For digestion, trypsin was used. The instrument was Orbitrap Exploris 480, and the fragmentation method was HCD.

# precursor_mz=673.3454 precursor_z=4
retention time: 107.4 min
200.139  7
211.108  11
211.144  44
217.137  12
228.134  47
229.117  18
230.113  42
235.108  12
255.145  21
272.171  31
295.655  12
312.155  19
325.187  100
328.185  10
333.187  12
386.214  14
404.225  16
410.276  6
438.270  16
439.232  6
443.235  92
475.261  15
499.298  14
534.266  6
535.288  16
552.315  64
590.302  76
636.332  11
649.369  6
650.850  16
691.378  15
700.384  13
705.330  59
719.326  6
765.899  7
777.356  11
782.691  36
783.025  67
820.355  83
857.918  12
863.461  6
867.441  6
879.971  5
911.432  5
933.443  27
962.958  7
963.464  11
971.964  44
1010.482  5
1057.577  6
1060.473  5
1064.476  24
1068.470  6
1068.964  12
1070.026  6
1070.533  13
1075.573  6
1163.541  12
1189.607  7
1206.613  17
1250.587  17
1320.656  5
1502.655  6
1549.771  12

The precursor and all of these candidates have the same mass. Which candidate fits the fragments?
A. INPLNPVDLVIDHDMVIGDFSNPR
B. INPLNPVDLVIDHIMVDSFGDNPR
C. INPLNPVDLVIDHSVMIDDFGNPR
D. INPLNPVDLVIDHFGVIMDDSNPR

Selected: C, INPLNPVDLVIDHSVMIDDFGNPR.

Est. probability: 99%
Ion assignments: a2+ at 200.139, b2-NH3+ at 211.108, internal PL at 211.144, b2+ at 228.134, internal DL at 229.117, y2-NH3+ at 255.145, y2+ at 272.171, y5++ at 295.655, internal PVD at 312.155, b3+ at 325.187, internal VDL at 328.185, y3+ at 386.214, a4+ at 410.276, b4+ at 438.270, internal NPLN at 439.232, y4+ at 443.235, b5-NH3+ at 535.288, b5+ at 552.315, y5+ at 590.302, internal PLNPVD at 636.332, b6+ at 649.369, y6+ at 705.330, y7+ at 820.355, y15++ at 857.918, b8+ at 863.461, y8+ at 933.443, y17-H2O++ at 962.958, y17-NH3++ at 963.464, y17++ at 971.964, y9+ at 1064.476, y19++ at 1070.026, y19++ isotope at 1070.533, y10+ at 1163.541, y11+ at 1250.587, y13+ at 1502.655